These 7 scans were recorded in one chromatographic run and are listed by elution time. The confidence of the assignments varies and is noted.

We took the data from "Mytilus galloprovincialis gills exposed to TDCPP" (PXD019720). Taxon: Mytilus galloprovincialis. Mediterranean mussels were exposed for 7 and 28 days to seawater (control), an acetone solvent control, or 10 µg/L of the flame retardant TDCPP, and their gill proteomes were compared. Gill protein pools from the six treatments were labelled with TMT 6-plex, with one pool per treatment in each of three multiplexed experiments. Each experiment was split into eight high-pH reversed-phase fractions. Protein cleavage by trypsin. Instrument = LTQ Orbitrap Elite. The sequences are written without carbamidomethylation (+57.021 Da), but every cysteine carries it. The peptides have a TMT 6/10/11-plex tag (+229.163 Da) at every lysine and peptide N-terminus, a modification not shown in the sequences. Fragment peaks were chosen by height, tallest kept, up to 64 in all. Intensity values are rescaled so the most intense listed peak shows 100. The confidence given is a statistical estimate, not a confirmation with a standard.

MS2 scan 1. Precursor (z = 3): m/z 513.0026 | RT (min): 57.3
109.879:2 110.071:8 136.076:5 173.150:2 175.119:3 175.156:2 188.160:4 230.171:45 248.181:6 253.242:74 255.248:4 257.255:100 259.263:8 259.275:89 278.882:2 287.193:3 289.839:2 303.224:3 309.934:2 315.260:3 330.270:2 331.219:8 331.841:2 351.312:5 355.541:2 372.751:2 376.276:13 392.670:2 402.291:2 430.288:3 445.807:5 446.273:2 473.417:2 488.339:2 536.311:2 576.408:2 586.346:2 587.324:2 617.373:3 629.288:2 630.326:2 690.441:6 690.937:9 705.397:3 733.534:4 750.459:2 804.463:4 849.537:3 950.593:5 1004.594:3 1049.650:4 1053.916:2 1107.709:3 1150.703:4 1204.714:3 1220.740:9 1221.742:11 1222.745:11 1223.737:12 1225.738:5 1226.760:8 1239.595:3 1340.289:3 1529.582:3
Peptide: TVTSSVKK (75%)
Precursor neutral mass: 1535.986 Da
Identified fragments:
109.879 2 ?
110.071 8 ?
136.076 5 ?
173.150 2 ?
175.119 3 ?
175.156 2 ?
188.160 4 ?
230.171 45 whole tag
248.181 6 ?
253.242 74 ?
255.248 4 ?
257.255 100 ?
259.263 8 ?
259.275 89 ?
278.882 2 ?
287.193 3 ?
289.839 2 ?
303.224 3 a1
309.934 2 ?
315.260 3 ?
330.270 2 ?
331.219 8 b1
331.841 2 ?
351.312 5 ?
355.541 2 ?
372.751 2 ?
376.276 13 y1
392.670 2 ?
402.291 2 a2
430.288 3 b2
445.807 5 ?
446.273 2 ?
473.417 2 ?
488.339 2 ?
536.311 2 ?
576.408 2 ?
586.346 2 ?
587.324 2 ?
617.373 3 ?
629.288 2 ?
630.326 2 ?
690.441 6 ?
690.937 9 ?
705.397 3 b5
733.534 4 y2
750.459 2 ?
804.463 4 b6
849.537 3 ?
950.593 5 ?
1004.594 3 ?
1049.650 4 ?
1053.916 2 ?
1107.709 3 y6
1150.703 4 ?
1204.714 3 ?
1220.740 9 ?
1221.742 11 ?
1222.745 11 ?
1223.737 12 ?
1225.738 5 ?
1226.760 8 ?
1239.595 3 ?
1340.289 3 ?
1529.582 3 ?

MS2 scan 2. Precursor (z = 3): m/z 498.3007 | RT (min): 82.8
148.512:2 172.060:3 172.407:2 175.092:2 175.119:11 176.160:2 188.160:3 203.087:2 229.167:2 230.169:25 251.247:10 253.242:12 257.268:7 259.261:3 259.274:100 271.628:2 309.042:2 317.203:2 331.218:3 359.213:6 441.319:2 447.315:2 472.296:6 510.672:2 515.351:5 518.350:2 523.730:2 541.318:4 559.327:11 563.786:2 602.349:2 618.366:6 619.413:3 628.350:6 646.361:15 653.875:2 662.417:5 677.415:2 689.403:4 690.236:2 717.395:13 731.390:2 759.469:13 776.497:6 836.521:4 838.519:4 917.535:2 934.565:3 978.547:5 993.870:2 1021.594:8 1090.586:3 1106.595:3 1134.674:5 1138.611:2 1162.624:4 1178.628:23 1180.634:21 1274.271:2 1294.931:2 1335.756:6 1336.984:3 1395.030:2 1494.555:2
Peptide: EILVM(+15.99)FARLR (45%)
Precursor neutral mass: 1491.880 Da
Identified fragments:
148.512 2 ?
172.060 3 ?
172.407 2 ?
175.092 2 ?
175.119 11 y1
176.160 2 ?
188.160 3 ?
203.087 2 ?
229.167 2 ?
230.169 25 whole tag
251.247 10 ?
253.242 12 ?
257.268 7 ?
259.261 3 ?
259.274 100 ?
271.628 2 ?
309.042 2 ?
317.203 2 ?
331.218 3 a1
359.213 6 b1
441.319 2 ?
447.315 2 ?
472.296 6 b2
510.672 2 ?
515.351 5 ?
518.350 2 ?
523.730 2 ?
541.318 4 ?
559.327 11 y9-NH3^2+
563.786 2 ?
602.349 2 ?
618.366 6 ?
619.413 3 ?
628.350 6 ?
646.361 15 ?
653.875 2 ?
662.417 5 y5
677.415 2 ?
689.403 4 ?
690.236 2 ?
717.395 13 ?
731.390 2 ?
759.469 13 ?
776.497 6 ?
836.521 4 ?
838.519 4 ?
917.535 2 ?
934.565 3 ?
978.547 5 b6
993.870 2 ?
1021.594 8 y8
1090.586 3 ?
1106.595 3 ?
1134.674 5 y9
1138.611 2 ?
1162.624 4 ?
1178.628 23 ?
1180.634 21 ?
1274.271 2 ?
1294.931 2 ?
1335.756 6 ?
1336.984 3 ?
1395.030 2 ?
1494.555 2 ?

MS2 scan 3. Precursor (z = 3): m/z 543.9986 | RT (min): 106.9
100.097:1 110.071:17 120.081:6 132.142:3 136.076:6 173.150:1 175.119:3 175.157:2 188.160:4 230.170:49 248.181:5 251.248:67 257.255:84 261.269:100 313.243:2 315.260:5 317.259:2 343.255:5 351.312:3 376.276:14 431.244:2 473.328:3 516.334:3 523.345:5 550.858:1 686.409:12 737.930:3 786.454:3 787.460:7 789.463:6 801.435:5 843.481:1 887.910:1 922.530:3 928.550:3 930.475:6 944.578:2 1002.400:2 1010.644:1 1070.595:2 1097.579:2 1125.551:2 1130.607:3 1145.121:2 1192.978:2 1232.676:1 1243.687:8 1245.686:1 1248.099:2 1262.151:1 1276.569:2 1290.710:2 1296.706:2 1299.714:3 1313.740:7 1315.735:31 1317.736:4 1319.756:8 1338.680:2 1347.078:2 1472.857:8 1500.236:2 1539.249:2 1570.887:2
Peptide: LKEDYFK (90%)
Elemental formula: C69[13C]12H127N12[15N]3O19
Theoretical neutral mass: 1628.9746 Da
Precursor mass error: -0.4 ppm
Share of listed intensity explained: 21%
Bond coverage: 6 of 6
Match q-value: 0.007
Precursor neutral mass: 1628.974 Da
Identified fragments:
100.097 1 ?
110.071 17 ?
120.081 6 imm. F
132.142 3 ?
136.076 6 imm. Y
173.150 1 ?
175.119 3 ?
175.157 2 ?
188.160 4 ?
230.170 49 whole tag
248.181 5 ?
251.248 67 ?
257.255 84 ?
261.269 100 ?
313.243 2 ?
315.260 5 a1
317.259 2 ?
343.255 5 b1
351.312 3 ?
376.276 14 y1
431.244 2 ?
473.328 3 ?
516.334 3 ?
523.345 5 y2
550.858 1 ?
686.409 12 y3
737.930 3 ?
786.454 3 ?
787.460 7 ?
789.463 6 ?
801.435 5 y4
843.481 1 ?
887.910 1 ?
922.530 3 ?
928.550 3 ?
930.475 6 y5
944.578 2 b4
1002.400 2 ?
1010.644 1 ?
1070.595 2 ?
1097.579 2 ?
1125.551 2 ?
1130.607 3 ?
1145.121 2 ?
1192.978 2 ?
1232.676 1 ?
1243.687 8 ?
1245.686 1 ?
1248.099 2 ?
1262.151 1 ?
1276.569 2 ?
1290.710 2 ?
1296.706 2 ?
1299.714 3 ?
1313.740 7 ?
1315.735 31 ?
1317.736 4 ?
1319.756 8 ?
1338.680 2 ?
1347.078 2 ?
1472.857 8 ?
1500.236 2 ?
1539.249 2 ?
1570.887 2 ?

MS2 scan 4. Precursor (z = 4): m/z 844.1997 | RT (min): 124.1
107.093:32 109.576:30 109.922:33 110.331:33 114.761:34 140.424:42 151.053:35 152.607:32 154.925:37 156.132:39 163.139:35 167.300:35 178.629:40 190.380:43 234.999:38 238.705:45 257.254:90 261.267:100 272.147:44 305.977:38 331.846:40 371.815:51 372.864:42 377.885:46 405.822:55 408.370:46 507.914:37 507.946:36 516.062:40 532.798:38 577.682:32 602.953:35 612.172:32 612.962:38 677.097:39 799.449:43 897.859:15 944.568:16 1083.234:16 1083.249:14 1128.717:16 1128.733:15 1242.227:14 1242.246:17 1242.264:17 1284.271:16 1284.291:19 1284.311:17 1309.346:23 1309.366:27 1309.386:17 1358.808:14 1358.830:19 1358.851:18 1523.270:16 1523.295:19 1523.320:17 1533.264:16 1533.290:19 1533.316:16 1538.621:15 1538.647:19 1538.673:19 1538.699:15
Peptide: unassigned
Precursor neutral mass: 3372.770 Da

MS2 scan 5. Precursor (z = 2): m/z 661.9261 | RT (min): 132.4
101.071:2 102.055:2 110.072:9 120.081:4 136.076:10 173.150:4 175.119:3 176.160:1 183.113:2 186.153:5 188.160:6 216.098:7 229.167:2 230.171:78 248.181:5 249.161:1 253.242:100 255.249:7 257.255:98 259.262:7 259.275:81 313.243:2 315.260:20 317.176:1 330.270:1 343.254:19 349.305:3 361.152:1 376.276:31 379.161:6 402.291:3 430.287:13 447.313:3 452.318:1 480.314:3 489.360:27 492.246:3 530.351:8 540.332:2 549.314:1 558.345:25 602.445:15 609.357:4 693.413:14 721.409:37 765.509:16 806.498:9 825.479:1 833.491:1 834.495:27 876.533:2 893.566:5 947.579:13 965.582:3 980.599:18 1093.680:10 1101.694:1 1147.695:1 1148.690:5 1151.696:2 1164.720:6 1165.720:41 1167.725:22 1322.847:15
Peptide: LSQYIIK (90%)
Elemental formula: C57[13C]8H109N11[15N]2O15
Theoretical neutral mass: 1321.8375 Da
Precursor mass error: +0.1 ppm
Share of listed intensity explained: 48%
Bond coverage: 6 of 6
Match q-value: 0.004
Species: Mytilus galloprovincialis
Precursor neutral mass: 1321.838 Da
Identified fragments:
101.071 2 imm. Q
102.055 2 ?
110.072 9 ?
120.081 4 ?
136.076 10 imm. Y
173.150 4 ?
175.119 3 ?
176.160 1 ?
183.113 2 ?
186.153 5 ?
188.160 6 ?
216.098 7 ?
229.167 2 ?
230.171 78 whole tag
248.181 5 ?
249.161 1 ?
253.242 100 ?
255.249 7 ?
257.255 98 ?
259.262 7 ?
259.275 81 ?
313.243 2 ?
315.260 20 a1
317.176 1 ?
330.270 1 ?
343.254 19 b1
349.305 3 ?
361.152 1 SQY-H2O internal
376.276 31 y1
379.161 6 SQY internal
402.291 3 a2
430.287 13 b2
447.313 3 ?
452.318 1 ?
480.314 3 ?
489.360 27 y2
492.246 3 SQYI internal
530.351 8 a3
540.332 2 b3-H2O
549.314 1 ?
558.345 25 b3
602.445 15 y3
609.357 4 ?
693.413 14 a4
721.409 37 b4
765.509 16 y4
806.498 9 a5
825.479 1 ?
833.491 1 ?
834.495 27 b5
876.533 2 y5-NH3
893.566 5 y5
947.579 13 b6
965.582 3 ?
980.599 18 y6
1093.680 10 ?
1101.694 1 ?
1147.695 1 ?
1148.690 5 ?
1151.696 2 ?
1164.720 6 ?
1165.720 41 ?
1167.725 22 ?
1322.847 15 prec

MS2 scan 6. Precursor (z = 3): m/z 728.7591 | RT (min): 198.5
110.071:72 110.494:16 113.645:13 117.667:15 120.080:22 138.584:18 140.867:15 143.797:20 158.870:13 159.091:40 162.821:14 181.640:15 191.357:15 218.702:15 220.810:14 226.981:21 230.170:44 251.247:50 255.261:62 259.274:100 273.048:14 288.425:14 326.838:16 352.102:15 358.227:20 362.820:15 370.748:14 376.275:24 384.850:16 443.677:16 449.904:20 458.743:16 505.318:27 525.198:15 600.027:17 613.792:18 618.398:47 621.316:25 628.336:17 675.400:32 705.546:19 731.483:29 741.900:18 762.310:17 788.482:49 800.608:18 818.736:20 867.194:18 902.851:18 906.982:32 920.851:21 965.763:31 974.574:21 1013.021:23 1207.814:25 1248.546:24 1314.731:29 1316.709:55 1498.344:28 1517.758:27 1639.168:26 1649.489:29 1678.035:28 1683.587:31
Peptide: QLFGLWNLDHIIEK (95%)
Elemental formula: C98[13C]8H164N22[15N]2O25
Theoretical neutral mass: 2183.2509 Da
Precursor mass error: +2.1 ppm
Share of listed intensity explained: 28%
Bond coverage: 8 of 13
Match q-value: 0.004
Precursor neutral mass: 2183.255 Da
Identified fragments:
110.071 72 imm. H
110.494 16 ?
113.645 13 ?
117.667 15 ?
120.080 22 imm. F
138.584 18 ?
140.867 15 ?
143.797 20 ?
158.870 13 ?
159.091 40 imm. W
162.821 14 ?
181.640 15 ?
191.357 15 ?
218.702 15 ?
220.810 14 ?
226.981 21 ?
230.170 44 whole tag
251.247 50 ?
255.261 62 ?
259.274 100 ?
273.048 14 ?
288.425 14 ?
326.838 16 ?
352.102 15 ?
358.227 20 b1
362.820 15 ?
370.748 14 ?
376.275 24 y1
384.850 16 ?
443.677 16 ?
449.904 20 ?
458.743 16 ?
505.318 27 y2
525.198 15 ?
600.027 17 ?
613.792 18 ?
618.398 47 y3
621.316 25 ?
628.336 17 ?
675.400 32 b4
705.546 19 ?
731.483 29 y4
741.900 18 ?
762.310 17 ?
788.482 49 b5
800.608 18 ?
818.736 20 ?
867.194 18 ?
902.851 18 ?
906.982 32 ?
920.851 21 ?
965.763 31 ?
974.574 21 ?
1013.021 23 ?
1207.814 25 ?
1248.546 24 ?
1314.731 29 ?
1316.709 55 b9
1498.344 28 ?
1517.758 27 ?
1639.168 26 ?
1649.489 29 ?
1678.035 28 ?
1683.587 31 ?

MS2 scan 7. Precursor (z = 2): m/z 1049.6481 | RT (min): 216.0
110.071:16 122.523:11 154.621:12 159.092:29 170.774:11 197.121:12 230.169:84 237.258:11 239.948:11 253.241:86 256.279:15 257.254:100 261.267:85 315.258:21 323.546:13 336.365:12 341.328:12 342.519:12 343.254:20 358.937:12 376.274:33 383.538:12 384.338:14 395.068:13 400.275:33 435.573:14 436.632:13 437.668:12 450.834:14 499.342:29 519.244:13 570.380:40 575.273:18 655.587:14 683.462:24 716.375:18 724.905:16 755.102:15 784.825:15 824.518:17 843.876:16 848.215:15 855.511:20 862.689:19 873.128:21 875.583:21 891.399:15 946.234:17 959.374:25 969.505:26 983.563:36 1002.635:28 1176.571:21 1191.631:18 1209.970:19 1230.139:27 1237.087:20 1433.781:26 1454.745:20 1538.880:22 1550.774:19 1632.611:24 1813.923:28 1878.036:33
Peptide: IGVAIGDQILDLSVVK (95%)
Elemental formula: C90[13C]8H170N20[15N]2O27
Theoretical neutral mass: 2097.2815 Da
Precursor mass error: +0.1 ppm
Share of listed intensity explained: 25%
Bond coverage: 9 of 15
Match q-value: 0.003
Species: Mytilus galloprovincialis
Precursor neutral mass: 2097.282 Da
Identified fragments:
110.071 16 ?
122.523 11 ?
154.621 12 ?
159.092 29 ?
170.774 11 ?
197.121 12 ?
230.169 84 whole tag
237.258 11 ?
239.948 11 ?
253.241 86 ?
256.279 15 ?
257.254 100 ?
261.267 85 ?
315.258 21 a1
323.546 13 ?
336.365 12 ?
341.328 12 ?
342.519 12 ?
343.254 20 b1
358.937 12 ?
376.274 33 y1
383.538 12 ?
384.338 14 ?
395.068 13 ?
400.275 33 b2
435.573 14 ?
436.632 13 ?
437.668 12 ?
450.834 14 ?
499.342 29 b3
519.244 13 ?
570.380 40 b4
575.273 18 ?
655.587 14 ?
683.462 24 b5
716.375 18 ?
724.905 16 ?
755.102 15 ?
784.825 15 ?
824.518 17 ?
843.876 16 ?
848.215 15 ?
855.511 20 b7
862.689 19 ?
873.128 21 ?
875.583 21 ?
891.399 15 ?
946.234 17 ?
959.374 25 ?
969.505 26 ?
983.563 36 b8
1002.635 28 y7
1176.571 21 ?
1191.631 18 ?
1209.970 19 ?
1230.139 27 ?
1237.087 20 ?
1433.781 26 ?
1454.745 20 ?
1538.880 22 ?
1550.774 19 ?
1632.611 24 ?
1813.923 28 ?
1878.036 33 ?